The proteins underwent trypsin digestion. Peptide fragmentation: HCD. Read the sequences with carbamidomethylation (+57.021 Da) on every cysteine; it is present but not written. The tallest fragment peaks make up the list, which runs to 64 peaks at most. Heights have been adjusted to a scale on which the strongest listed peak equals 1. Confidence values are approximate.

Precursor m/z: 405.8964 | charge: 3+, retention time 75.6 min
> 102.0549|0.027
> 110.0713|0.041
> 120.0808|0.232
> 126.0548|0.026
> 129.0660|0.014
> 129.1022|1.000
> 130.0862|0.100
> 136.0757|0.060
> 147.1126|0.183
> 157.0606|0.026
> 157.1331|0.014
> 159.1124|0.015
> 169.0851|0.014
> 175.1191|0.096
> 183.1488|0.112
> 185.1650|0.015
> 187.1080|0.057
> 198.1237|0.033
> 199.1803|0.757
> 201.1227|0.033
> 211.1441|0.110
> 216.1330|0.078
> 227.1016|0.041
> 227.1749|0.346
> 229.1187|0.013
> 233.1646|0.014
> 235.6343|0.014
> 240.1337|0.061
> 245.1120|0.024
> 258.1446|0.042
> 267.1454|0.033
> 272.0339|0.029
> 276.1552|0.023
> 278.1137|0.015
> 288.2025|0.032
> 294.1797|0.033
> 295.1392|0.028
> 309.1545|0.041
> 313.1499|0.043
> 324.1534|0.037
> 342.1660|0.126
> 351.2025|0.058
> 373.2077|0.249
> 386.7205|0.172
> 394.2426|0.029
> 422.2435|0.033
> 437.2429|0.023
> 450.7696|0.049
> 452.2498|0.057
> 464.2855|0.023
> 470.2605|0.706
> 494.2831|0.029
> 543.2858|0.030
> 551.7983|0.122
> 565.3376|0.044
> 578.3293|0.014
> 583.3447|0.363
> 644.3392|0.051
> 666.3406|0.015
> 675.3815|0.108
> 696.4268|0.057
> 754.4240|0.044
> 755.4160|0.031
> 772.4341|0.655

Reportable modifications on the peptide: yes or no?
Yes, deamidation on N2.

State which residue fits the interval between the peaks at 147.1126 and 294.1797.
The difference is 147.0671, which corresponds to phenylalanine (F), residue mass 147.0684.

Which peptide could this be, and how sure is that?
1. LN(deam)SKPPNIGFK 99%

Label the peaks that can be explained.
120.0808 Imm-F | 129.1022 y1-H2O+ | 130.0862 y1-NH3+ | 147.1126 y1+ | 201.1227 a2+ | 229.1187 b2+ | 294.1797 y2+ | 309.1545 int(PPN) | 351.2025 y3+ | 386.7205 y7++ | 450.7696 y8++ | 464.2855 y4+ | 494.2831 y9++ | 543.2858 y10-NH3++ | 551.7983 y10++ | 578.3293 y5+ | 675.3815 y6+ | 772.4341 y7+

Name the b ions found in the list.
b2.

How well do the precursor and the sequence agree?
The error is +1.2 ppm, given a calculated m/z of 405.8959.